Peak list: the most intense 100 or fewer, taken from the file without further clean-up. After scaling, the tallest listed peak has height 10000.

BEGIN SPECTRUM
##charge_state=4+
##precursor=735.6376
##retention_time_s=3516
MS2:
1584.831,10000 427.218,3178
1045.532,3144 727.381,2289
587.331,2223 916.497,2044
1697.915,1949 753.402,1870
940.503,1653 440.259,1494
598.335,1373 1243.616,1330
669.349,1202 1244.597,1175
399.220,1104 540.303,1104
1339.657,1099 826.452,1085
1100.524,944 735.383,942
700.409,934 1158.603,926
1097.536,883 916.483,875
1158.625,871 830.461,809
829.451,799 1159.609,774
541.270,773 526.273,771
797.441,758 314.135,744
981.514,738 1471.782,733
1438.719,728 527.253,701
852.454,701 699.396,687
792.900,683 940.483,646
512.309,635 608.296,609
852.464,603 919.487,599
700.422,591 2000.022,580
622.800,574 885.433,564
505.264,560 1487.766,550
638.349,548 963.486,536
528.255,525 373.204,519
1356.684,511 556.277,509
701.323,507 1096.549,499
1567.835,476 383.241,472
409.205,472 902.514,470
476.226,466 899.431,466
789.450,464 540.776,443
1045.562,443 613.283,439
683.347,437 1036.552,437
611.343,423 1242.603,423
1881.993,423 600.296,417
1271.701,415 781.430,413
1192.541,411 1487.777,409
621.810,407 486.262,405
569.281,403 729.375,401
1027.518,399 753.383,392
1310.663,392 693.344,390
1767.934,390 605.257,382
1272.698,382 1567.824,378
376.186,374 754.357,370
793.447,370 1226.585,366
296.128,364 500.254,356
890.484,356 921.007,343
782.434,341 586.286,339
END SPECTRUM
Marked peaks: int. PSE = 314.135 | y3 = 383.241 | int. IPSE = 427.218 | y4 = 440.259 | int. PSELI = 540.303 | b11(2+) = 586.286 | y5 = 587.331 | b6 = 598.335 | b12(2+) = 621.810 | int. PSELIE = 669.349 | y6 = 700.409 | b7 = 727.381 | b8 = 826.452 | y7 = 829.451 | y7 M+1 = 830.461 | y8 = 916.483 | b9 = 940.503 | y9-H2O = 1027.518 | y9 = 1045.532 | b10 = 1100.524 | y10 = 1158.625 | b12 = 1242.603 | y11 = 1271.701 | y11 M+1 = 1272.698 | y13 = 1487.777 | y14 = 1584.831 | y15 = 1697.915 | y18 = 2000.022
Shortlist:
#1 AKGPMIEVNC(+57.02)AAIPSELIESELFGHVK [confident]
Modifications: carbamidomethylation on C10
Formula: C130H211N33O40S2
Error: +9.5 ppm
Intensity explained: 48%
Backbone bonds with an ion: 18 of 26
Protein match: Sigma-54-dependent Fis family transcriptional regulator (D1631_10315, A0A3M7TFD0)
Location: 196-222
Protein's organism: Chryseobacterium nematophagum
Likely also present: ILFDEVNIMFTK (2+, m/z 735.39): y4 = 526.273 | y6 = 753.402 | y7 = 852.464 | y8 = 981.514 | y11 = 1356.684

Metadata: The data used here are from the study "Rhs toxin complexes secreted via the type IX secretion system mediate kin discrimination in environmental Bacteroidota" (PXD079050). Sample species: Chryseobacterium nematophagum. Sample conditions: material: culture supernatant (secreted proteins); time: overnight culture; extract: TCA precipitation. Protein digestion was performed with trypsin. The data come from timsTOF HT.